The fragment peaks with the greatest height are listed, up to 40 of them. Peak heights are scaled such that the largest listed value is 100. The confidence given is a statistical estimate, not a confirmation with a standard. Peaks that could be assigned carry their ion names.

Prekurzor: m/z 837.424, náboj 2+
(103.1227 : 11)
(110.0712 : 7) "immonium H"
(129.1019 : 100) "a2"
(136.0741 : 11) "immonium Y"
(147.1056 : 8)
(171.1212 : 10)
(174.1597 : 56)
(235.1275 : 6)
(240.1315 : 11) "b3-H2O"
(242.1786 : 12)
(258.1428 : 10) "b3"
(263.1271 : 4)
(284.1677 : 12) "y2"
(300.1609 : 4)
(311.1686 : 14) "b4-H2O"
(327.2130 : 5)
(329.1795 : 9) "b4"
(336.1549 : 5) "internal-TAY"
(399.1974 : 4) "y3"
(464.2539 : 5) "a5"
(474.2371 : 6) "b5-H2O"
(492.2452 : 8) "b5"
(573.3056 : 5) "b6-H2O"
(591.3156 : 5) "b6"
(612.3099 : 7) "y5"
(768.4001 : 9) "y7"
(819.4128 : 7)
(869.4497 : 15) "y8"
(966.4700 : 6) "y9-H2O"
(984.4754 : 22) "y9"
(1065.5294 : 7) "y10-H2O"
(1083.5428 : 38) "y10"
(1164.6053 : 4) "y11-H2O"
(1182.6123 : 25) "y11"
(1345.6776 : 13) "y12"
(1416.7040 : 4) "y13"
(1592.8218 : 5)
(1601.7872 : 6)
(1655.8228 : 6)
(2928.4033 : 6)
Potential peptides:
- GVTAYVVDTGVNVDHK: 99%
Mods: none | Molecular formula: C73H116N20O25 | Theoretical neutral mass: 1672.8420 Da | Explained intensity: 71% | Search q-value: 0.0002 | Measured neutral mass: 1672.833 Da | Order not shown by the fragments: G1-T3, G10-V11, N12-V13, H15-K16

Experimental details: Peptides were produced with trypsin as the protease.